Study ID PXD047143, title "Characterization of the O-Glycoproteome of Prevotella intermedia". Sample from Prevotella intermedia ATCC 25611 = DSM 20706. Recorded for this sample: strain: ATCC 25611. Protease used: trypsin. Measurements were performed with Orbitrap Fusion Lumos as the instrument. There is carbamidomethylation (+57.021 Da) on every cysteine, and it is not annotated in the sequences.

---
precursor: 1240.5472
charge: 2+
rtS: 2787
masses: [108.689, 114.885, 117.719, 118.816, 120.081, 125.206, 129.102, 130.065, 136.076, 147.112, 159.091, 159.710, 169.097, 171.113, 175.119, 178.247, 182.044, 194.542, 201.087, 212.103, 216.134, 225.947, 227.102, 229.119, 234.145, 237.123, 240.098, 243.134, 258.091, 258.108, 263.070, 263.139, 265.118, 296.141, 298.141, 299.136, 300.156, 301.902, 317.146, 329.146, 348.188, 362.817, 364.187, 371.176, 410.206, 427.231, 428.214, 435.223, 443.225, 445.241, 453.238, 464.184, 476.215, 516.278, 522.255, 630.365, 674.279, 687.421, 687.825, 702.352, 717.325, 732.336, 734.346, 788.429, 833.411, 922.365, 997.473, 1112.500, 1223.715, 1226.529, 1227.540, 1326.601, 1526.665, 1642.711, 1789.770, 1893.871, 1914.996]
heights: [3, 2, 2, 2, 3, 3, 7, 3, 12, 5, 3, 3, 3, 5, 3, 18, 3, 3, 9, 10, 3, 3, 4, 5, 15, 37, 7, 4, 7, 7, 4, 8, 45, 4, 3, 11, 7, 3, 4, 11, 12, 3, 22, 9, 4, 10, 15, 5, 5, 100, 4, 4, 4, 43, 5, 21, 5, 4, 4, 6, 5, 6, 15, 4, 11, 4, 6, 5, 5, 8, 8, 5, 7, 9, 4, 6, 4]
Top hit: TYVAEQFDSNVDDYVW[+31.9898]APNSK (good)
Calculated mass: 2479.0816 Da
Precursor mass error: -0.7 ppm
Matched intensity: 69%
Cleavages seen: 12 of 20
Observed mass: 2479.080 Da
Matched peaks: 120.081 = F immonium, 129.102 = y1-H2O, 136.076 = Y immonium, 147.112 = y1, 159.091 = W immonium, 169.097 = AP internal, 171.113 = VA internal, 201.087 = AE internal, 212.103 = PN internal, 216.134 = y2-H2O, 234.145 = y2, 237.123 = a2, 240.098 = EQ-H2O internal, 258.108 = EQ internal, 263.139 = YV internal, 265.118 = b2, 299.136 = PNS internal, 300.156 = VAE internal, 329.146 = AEQ internal, 348.188 = y3, 364.187 = b3, 427.231 = y4-H2O, 428.214 = y4-NH3, 435.223 = b4, 445.241 = y4, 476.215 = AEQF internal, 516.278 = y5, 717.325 = y6-NH3, 734.346 = y6, 833.411 = y7, 1226.529 = y10, 1227.540 = y10 M+1, 1526.665 = y13